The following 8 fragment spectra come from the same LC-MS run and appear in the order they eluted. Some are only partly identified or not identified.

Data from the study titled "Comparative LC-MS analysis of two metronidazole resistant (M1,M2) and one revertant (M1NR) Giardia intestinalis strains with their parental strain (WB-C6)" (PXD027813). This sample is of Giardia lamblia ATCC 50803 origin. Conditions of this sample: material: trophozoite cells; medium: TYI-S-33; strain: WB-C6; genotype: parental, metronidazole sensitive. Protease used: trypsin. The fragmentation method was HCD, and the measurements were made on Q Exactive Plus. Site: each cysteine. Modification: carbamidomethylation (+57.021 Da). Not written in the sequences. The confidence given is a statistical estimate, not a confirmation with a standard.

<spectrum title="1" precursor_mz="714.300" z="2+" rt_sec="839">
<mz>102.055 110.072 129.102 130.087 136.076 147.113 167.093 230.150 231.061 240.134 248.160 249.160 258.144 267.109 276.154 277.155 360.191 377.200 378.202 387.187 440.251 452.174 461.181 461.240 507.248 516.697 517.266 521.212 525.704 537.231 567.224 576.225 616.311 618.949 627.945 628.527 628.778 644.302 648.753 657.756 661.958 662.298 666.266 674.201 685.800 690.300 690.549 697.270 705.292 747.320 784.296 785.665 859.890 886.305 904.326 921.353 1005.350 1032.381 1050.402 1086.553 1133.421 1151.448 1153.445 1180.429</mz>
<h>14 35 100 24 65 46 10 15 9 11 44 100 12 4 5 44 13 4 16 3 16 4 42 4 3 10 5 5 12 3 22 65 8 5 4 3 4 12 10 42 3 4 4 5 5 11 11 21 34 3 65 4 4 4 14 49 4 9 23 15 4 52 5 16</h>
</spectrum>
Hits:
1) LYTEHSCCETK [confident]
Matched intensity: 85%
Source protein: Uncharacterized protein (GL50803_003538, A8BY35)
Order not shown by the fragments: none
Annotated peaks: 147.113: y1+ | 248.160: y2+ | 377.200: y3+ | 537.231: y4+ | 697.270: y5+ | 784.296: y6+ | 921.353: y7+ | 461.181: y7++ | 1050.402: y8+ | 525.704: y8++ | 1151.448: y9+ | 576.225: y9++ | 657.756: y10++ | 277.155: b2+ | 378.202: b3+ | 507.248: b4+ | 644.302: b5+ | 1180.429: b9+ | 129.102: y1-H2O+ | 130.087: y1-NH3+ | 230.150: y2-H2O+ | 904.326: y7-NH3+ | 452.174: y7-H2O++ | 1032.381: y8-H2O+ | 516.697: y8-H2O++ | 1133.421: y9-H2O+ | 567.224: y9-H2O++ | 648.753: y10-H2O++ | 360.191: b3-H2O+ | 249.160: a2+ | 616.311: a5+ | 705.292: p-H2O++ | 267.109: int. EH | 102.055: imm(E) | 110.072: imm(H) | 136.076: imm(Y)

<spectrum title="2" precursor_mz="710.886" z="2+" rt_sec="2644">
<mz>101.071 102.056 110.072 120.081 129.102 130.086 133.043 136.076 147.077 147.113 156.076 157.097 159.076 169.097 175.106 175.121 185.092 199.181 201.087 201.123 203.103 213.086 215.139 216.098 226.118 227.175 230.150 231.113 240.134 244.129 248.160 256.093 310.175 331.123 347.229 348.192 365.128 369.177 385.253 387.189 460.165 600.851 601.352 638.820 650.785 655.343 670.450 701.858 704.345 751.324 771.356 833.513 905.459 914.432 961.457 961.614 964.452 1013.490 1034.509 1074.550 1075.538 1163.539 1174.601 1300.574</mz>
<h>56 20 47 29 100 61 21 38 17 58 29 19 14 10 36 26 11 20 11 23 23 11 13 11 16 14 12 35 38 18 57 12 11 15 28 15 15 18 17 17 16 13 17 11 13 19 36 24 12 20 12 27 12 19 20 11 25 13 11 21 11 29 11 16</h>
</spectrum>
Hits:
1) SDQEKYPLIVTK [confident]
Matched intensity: 43%
Source protein: Uncharacterized protein (GL50803_009183, A8BEW2)
Order not shown by the fragments: S1-Q3, P7-L8
Annotated peaks: 147.113: y1+ | 248.160: y2+ | 347.229: y3+ | 670.450: y6+ | 833.513: y7+ | 961.614: y8+ | 331.123: b3+ | 460.165: b4+ | 751.324: b6+ | 961.457: b8+ | 1074.550: b9+ | 129.102: y1-H2O+ | 130.086: y1-NH3+ | 230.150: y2-H2O+ | 600.851: y10-H2O++ | 601.352: y10-NH3++ | 101.071: imm(Q) | 102.056: imm(E) | 136.076: imm(Y)

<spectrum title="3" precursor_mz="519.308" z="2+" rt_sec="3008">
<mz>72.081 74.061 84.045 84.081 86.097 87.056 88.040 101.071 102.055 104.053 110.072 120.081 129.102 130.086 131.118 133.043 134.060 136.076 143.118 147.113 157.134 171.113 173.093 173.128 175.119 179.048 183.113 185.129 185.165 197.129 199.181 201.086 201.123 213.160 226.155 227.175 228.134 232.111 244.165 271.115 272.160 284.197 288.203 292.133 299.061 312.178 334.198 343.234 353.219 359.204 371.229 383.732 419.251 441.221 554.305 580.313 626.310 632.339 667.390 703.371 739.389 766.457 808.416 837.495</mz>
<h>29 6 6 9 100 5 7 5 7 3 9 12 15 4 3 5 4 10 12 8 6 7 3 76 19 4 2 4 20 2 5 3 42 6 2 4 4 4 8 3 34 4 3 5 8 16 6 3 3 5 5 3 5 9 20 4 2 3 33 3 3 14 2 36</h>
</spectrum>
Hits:
1) SIAVLLEHR [confident]
Matched intensity: 78%
Source protein: Alcohol dehydrogenase 3 (GL50803_003593, E2RTP3)
Order not shown by the fragments: S1-I2
Annotated peaks: 175.119: y1+ | 312.178: y2+ | 441.221: y3+ | 554.305: y4+ | 667.390: y5+ | 334.198: y5++ | 766.457: y6+ | 383.732: y6++ | 837.495: y7+ | 419.251: y7++ | 201.123: b2+ | 272.160: b3+ | 371.229: b4+ | 183.113: b2-H2O+ | 353.219: b4-H2O+ | 173.128: a2+ | 244.165: a3+ | 343.234: a4+ | 143.118: int. AV-CO | 157.134: int. IA-CO | 171.113: int. AV | 185.129: int. IA | 185.165: int. VL-CO | 199.181: int. LL-CO | 213.160: int. VL | 227.175: int. LL | 284.197: int. IAV | 72.081: imm(V) | 84.045: imm(E-H2O) | 86.097: imm(L/I) | 102.055: imm(E) | 110.072: imm(H)

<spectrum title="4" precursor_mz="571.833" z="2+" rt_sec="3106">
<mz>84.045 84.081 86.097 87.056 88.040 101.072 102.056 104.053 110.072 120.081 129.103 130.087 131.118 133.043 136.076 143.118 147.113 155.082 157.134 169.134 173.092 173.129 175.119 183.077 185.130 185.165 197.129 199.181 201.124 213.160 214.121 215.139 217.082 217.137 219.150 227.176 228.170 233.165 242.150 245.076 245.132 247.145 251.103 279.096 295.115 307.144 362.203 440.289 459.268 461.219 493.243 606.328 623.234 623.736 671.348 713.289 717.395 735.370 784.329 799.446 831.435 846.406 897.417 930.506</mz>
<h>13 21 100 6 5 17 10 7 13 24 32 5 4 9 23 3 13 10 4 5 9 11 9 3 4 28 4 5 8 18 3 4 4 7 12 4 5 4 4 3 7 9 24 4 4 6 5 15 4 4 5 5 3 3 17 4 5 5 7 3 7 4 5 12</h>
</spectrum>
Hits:
1) LVVNYNPPVK [confident]
Matched intensity: 45%
Source protein: ATP-dependent RNA helicase (GL50803_006283, A8B6E0)
Order not shown by the fragments: L1-V2, Y5-N6, P7-V9
Annotated peaks: 147.113: y1+ | 440.289: y4+ | 717.395: y6+ | 831.435: y7+ | 930.506: y8+ | 213.160: b2+ | 129.103: y1-H2O+ | 130.087: y1-NH3+ | 228.170: y2-H2O+ | 185.165: a2+ | 84.081: imm(K-NH3) | 86.097: imm(L/I) | 87.056: imm(N) | 136.076: imm(Y)

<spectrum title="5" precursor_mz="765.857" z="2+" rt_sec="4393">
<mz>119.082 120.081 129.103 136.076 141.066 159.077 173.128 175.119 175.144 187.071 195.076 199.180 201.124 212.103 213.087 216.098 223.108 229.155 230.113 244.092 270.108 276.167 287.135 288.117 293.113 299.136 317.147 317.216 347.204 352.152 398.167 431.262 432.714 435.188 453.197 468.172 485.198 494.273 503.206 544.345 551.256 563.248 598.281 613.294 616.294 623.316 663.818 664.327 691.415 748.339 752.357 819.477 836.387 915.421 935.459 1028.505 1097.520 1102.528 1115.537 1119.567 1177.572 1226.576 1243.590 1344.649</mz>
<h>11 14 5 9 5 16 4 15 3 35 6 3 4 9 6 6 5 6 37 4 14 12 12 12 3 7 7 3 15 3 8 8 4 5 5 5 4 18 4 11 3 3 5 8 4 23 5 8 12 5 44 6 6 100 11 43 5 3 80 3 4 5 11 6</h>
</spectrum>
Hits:
1) GETQSLYEEFATR [confident]
Matched intensity: 77%
Source protein: Ankyrin repeat protein 1 (GL50803_0017551, A8BPT2)
Order not shown by the fragments: G1-E2
Annotated peaks: 175.119: y1+ | 276.167: y2+ | 347.204: y3+ | 494.273: y4+ | 623.316: y5+ | 752.357: y6+ | 915.421: y7+ | 1028.505: y8+ | 1115.537: y9+ | 1243.590: y10+ | 1344.649: y11+ | 187.071: b2+ | 288.117: b3+ | 503.206: b5+ | 616.294: b6+ | 1097.520: y9-H2O+ | 1226.576: y10-NH3+ | 613.294: y10-H2O++ | 663.818: y11-H2O++ | 270.108: b3-H2O+ | 398.167: b4-H2O+ | 485.198: b5-H2O+ | 598.281: b6-H2O+ | 159.077: a2+ | 173.128: int. SL-CO | 201.124: int. SL | 212.103: int. TQ-H2O | 216.098: int. QS | 230.113: int. TQ | 293.113: int. YE | 299.136: int. TQS-H2O | 317.147: int. TQS | 120.081: imm(F) | 136.076: imm(Y)

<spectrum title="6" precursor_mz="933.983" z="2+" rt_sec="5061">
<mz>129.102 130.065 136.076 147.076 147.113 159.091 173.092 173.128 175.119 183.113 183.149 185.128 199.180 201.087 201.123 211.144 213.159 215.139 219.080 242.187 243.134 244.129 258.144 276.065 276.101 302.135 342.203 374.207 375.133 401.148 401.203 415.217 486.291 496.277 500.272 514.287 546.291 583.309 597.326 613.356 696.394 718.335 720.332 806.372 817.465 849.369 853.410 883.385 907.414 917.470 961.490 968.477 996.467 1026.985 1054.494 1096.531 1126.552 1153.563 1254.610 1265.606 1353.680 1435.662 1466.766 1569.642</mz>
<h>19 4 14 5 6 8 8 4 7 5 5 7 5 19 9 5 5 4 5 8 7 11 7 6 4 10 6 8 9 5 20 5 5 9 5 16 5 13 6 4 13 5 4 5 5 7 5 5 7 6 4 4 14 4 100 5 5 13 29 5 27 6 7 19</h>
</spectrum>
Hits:
1) VTEAIVTVPAYFSDAQR [probable]
Matched intensity: 54%
Source protein: Cytosolic heat shock protein 70 (GL50803_0088765, A8BCR6)
Order not shown by the fragments: V1-T2, E3-A4, P9-Q16
Annotated peaks: 175.119: y1+ | 1054.494: y9+ | 1153.563: y10+ | 1254.610: y11+ | 1353.680: y12+ | 1466.766: y13+ | 201.123: b2+ | 401.203: b4+ | 514.287: b5+ | 613.356: b6+ | 183.113: b2-H2O+ | 496.277: b5-H2O+ | 696.394: b7-H2O+ | 173.128: a2+ | 486.291: a5+ | 173.092: int. EA-CO | 185.128: int. AI | 201.087: int. EA | 213.159: int. IV | 302.135: int. TEA | 415.217: int. TEAI | 136.076: imm(Y)

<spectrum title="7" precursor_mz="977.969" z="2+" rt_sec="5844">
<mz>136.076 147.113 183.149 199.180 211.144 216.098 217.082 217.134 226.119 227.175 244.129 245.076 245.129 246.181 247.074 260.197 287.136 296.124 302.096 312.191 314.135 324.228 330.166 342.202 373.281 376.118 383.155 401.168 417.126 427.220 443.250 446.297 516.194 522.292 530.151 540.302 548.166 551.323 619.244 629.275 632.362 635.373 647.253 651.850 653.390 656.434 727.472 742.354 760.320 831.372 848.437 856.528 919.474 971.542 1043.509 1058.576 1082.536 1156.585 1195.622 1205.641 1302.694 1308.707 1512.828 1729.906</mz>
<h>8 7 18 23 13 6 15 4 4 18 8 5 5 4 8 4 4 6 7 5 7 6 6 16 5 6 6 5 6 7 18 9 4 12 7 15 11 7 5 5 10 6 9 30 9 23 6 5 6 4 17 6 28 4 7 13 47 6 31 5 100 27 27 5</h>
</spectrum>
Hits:
1) MDEGDVLLYASEGESIVK [confident]
Matched intensity: 33%
Source protein: Heat shock protein 70 (GL50803_0017432, A8BD15)
Order not shown by the fragments: M1-D2, G4-D5, S11-E12, G13-E14, S15-I16
Annotated peaks: 147.113: y1+ | 246.181: y2+ | 446.297: y4+ | 632.362: y6+ | 848.437: y8+ | 919.474: y9+ | 1082.536: y10+ | 1195.622: y11+ | 1308.707: y12+ | 247.074: b2+ | 376.118: b3+ | 548.166: b5+ | 760.320: b7+ | 530.151: b5-H2O+ | 302.096: int. DEG | 330.166: int. ESI | 401.168: int. EGDV | 417.126: int. DEGD | 136.076: imm(Y)

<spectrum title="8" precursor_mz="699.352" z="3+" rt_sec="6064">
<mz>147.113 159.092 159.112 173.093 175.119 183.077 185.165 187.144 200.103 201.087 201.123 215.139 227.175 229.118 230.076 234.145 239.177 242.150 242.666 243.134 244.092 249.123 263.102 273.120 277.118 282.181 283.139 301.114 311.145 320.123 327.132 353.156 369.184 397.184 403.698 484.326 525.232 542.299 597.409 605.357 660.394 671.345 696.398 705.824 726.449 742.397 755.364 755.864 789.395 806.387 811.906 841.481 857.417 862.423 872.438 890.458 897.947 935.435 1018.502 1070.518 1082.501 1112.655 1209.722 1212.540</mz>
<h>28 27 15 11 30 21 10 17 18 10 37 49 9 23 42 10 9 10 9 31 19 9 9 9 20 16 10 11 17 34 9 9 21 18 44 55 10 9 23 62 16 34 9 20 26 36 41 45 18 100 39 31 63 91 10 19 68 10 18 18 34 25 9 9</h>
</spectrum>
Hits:
1) LSVAELTNSVFEPANM[Oxidation]MVK [possible]
2) LSVAELTNSVFEPANMM[Oxidation]VK [possible]
Source protein: Tubulin alpha chain (GL50803_00103676, A8BPC0)
Annotated peaks (first sequence): 147.113: y1+ | 806.387: y7+ | 403.698: y7++ | 935.435: y8+ | 1082.501: y9+ | 201.123: b2+ | 1018.502: y9-CH4SO+ | 282.181: b3-H2O+ | 696.398: b7-H2O+